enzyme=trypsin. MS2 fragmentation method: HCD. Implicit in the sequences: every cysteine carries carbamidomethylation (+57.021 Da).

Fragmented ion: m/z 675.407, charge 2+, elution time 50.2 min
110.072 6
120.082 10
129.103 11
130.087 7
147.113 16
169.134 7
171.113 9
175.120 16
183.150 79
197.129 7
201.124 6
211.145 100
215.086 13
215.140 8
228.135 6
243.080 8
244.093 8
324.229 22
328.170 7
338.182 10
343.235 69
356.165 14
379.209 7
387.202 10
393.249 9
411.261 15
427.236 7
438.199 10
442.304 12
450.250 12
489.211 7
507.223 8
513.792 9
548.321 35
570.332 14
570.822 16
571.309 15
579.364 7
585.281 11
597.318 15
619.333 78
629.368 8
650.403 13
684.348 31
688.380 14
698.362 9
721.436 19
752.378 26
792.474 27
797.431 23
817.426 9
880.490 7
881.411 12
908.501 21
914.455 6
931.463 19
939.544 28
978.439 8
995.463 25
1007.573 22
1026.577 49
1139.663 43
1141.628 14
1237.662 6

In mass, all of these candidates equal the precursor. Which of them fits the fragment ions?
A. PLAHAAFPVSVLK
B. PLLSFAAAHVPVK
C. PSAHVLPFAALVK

Select B (PLLSFAAAHVPVK). Matches among the b and y ions: 4 for A, 18 for B and 1 for C.

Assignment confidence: 99%
Peak annotations:
- y1, 147.113
- y3, 343.235
- y4, 442.304
- y5, 579.364
- y6, 650.403
- y7, 721.436
- y8, 792.474
- y9, 939.544
- y10, 1026.577
- y10++, 513.792
- y11, 1139.663
- y11++, 570.332
- b2, 211.145
- b3, 324.229
- b4, 411.261
- b6, 629.368
- b9, 908.501
- b10, 1007.573
- y1-H2O, 129.103
- y1-NH3, 130.087
- b4-H2O, 393.249
- a2, 183.150
- int VP-CO, 169.134
- int VP, 197.129
- int LS, 201.124
- int AAHV, 379.209
- Imm-H, 110.072
- Imm-F, 120.082